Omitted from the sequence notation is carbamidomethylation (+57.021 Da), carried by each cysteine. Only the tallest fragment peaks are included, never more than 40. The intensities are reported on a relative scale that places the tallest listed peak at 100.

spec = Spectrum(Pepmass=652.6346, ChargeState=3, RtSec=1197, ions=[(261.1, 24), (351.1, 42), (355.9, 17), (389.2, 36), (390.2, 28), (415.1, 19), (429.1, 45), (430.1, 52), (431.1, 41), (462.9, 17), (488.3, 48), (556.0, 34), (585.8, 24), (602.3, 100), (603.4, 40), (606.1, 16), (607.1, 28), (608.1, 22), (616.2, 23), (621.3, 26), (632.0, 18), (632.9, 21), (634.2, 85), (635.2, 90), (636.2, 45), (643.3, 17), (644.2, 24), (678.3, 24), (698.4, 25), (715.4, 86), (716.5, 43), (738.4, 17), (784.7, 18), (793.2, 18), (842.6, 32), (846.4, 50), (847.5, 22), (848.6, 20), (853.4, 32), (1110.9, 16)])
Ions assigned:
* 261.1 = y2
* 389.2 = y3
* 488.3 = y4
* 556.0 = b9^2+
* 602.3 = y5
* 603.4 = y5 isotope
* 621.3 = b10^2+ or b5-H2O
* 698.4 = y6-NH3
* 715.4 = y6
* 716.5 = y6 isotope
* 738.4 = b6
* 784.7 = b13^2+
* 846.4 = y7
* 847.5 = y7 isotope
* 853.4 = b7
Proposed sequence: MSM(+31.99)KEVDEQMLNVQNK
Certainty: toss-up, 45%
Other contenders: M(+31.99)SMKEVDEQMLNVQNK - toss-up, 40%
Measured neutral mass: 1954.882 Da

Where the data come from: Species sampled: Homo sapiens. The sample was digested using trypsin. Instrument: Orbitrap Fusion Lumos, CID. Fragment m/z values are accurate only to about 0.5.